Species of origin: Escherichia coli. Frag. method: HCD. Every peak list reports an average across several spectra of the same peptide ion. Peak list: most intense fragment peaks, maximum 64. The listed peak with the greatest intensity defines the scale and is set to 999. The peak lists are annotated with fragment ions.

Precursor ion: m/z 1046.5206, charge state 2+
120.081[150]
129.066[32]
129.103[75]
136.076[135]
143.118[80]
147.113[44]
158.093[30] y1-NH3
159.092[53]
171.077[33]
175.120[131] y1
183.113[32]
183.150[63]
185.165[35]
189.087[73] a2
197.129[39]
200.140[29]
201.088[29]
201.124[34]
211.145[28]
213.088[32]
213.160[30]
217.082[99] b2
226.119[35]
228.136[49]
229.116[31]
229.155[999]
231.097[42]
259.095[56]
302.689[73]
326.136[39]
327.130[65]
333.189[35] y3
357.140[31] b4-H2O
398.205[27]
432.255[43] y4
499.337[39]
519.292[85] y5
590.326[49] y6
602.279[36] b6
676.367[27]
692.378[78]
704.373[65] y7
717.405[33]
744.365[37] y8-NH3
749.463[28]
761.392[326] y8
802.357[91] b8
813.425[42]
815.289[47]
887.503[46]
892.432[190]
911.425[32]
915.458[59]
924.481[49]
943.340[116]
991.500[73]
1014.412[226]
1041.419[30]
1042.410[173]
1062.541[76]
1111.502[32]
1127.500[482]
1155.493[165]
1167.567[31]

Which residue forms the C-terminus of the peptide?
Arginine (R).

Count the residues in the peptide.
A total of 21 residues.

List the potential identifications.
- TDSAQVAEIVAVM[Oxidation]GNASVASR (prob. 0.99)

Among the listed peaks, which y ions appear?
y1, y3, y4, y5, y6, y7 and y8.